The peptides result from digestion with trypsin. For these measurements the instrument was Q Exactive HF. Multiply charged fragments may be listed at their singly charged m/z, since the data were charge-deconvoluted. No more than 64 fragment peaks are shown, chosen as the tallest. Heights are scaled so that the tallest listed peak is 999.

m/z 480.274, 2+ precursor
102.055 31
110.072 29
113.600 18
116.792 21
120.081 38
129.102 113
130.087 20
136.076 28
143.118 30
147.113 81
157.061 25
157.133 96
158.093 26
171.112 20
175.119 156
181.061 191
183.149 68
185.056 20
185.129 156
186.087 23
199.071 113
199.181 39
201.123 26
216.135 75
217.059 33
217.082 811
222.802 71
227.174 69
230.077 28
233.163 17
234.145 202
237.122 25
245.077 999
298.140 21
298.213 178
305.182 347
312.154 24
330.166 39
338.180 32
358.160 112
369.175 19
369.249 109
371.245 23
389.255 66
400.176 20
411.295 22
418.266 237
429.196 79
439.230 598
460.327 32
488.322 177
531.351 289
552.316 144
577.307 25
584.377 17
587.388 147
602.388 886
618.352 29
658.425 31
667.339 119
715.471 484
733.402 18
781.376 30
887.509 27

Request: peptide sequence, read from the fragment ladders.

The precursor ion (m/z 480.274, charge 2+) has a neutral mass of 958.533 Da.

y series read C-terminus first; origin at water plus a proton (19.018):
y1 147.113: +128.095 = K
y2 234.145: +87.032 = S
y3 305.182: +71.037 = A
y4 418.266: +113.084 = L/I
y5 531.351: +113.085 = L/I
y6 602.388: +71.037 = A
y7 715.471: +113.083 = L/I
MH+ minus the last y ion: 244.07 = a mass that would fit D + E, or M(+15.99) + P

Take a proton (1.007) as the start and read the b series from the N-terminus:
b2 245.077: +244.070 = a mass that would fit D + E, or M(+15.99) + P
b3 358.160: +113.083 = L/I
b4 429.196: +71.036 = A

Sequence with mass gaps: [244.070]LALLASK. L = Leu or Ile.

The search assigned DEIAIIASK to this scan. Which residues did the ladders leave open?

244.070: DE, 244.070 by calculation
The whole peptide comes to 958.534 Da, against 958.533 measured.

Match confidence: 99%
Assigned peaks: y1 147.113; y2 234.145; y3 305.182; y4 418.266; y5 531.351; y6 602.388; y7 715.471; b2 245.077; b3 358.160; b4 429.196; y1-H2O 129.102; y1-NH3 130.087; y2-H2O 216.135; y4-NH3^2 201.123; y6-H2O 584.377; a2 217.082; a3 330.166; IA-CO internal 157.133; IA internal 185.129; II-CO internal 199.181; II internal 227.174; IAI internal 298.213; AIIA internal 369.249; IAII internal 411.295; Imm-E 102.055